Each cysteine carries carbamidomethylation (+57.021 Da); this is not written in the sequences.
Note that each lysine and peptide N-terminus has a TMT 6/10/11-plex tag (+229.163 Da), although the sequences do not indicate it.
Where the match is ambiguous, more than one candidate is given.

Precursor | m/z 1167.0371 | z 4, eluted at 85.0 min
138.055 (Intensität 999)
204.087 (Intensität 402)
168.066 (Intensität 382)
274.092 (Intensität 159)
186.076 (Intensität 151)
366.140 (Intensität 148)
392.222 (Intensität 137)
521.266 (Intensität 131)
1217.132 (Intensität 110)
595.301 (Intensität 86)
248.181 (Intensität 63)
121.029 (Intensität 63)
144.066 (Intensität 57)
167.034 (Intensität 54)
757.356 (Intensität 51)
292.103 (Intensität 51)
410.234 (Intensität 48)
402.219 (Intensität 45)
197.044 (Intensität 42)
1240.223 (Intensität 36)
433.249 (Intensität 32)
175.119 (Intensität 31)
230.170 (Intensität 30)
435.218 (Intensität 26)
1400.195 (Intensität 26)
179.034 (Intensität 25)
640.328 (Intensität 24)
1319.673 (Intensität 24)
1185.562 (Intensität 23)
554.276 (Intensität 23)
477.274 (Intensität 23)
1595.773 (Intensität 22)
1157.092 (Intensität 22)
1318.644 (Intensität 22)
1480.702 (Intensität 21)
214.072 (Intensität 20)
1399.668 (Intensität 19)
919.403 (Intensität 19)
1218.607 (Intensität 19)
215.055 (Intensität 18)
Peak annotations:
m/z 138.06: HexNAc fragment
m/z 144.07: HexNAc fragment
m/z 168.07: HexNAc-2H2O
m/z 175.12: y1
m/z 186.08: HexNAc-H2O
m/z 204.09: HexNAc
m/z 230.17: cleaved tag
m/z 274.09: NeuAc-H2O
m/z 292.10: NeuAc
m/z 366.14: HexHexNAc
m/z 402.22: b2
m/z 435.22: b6(2+)
m/z 640.33: b4
m/z 1217.13: Y1(2+)
m/z 1318.64: Y2(2+)
m/z 1399.67: Y3(2+)
m/z 1480.70: Y4(2+)
Best candidate: GDTHTQILEGLGFNLTER with an N-glycan of about 2434 Da, composition not settled, taking the precursor as the M+1 isotope peak
Estimated confidence: probable, 90%
Observed mass: 4664.119 Da

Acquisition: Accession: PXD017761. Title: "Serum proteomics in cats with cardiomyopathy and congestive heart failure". Organism of origin: Felis catus. The study looks for serum protein biomarkers of feline primary cardiomyopathy with congestive heart failure. Serum from cats with cardiomyopathy and congestive heart failure, cats with asymptomatic cardiomyopathy and healthy cats was compared by TMT-based quantitative proteomics. Each run is a TMT sixplex pool of five samples plus a pooled internal standard. Conditions of this sample: material: serum. Peptides were produced with trypsin as the protease. Instrument used: Q Exactive.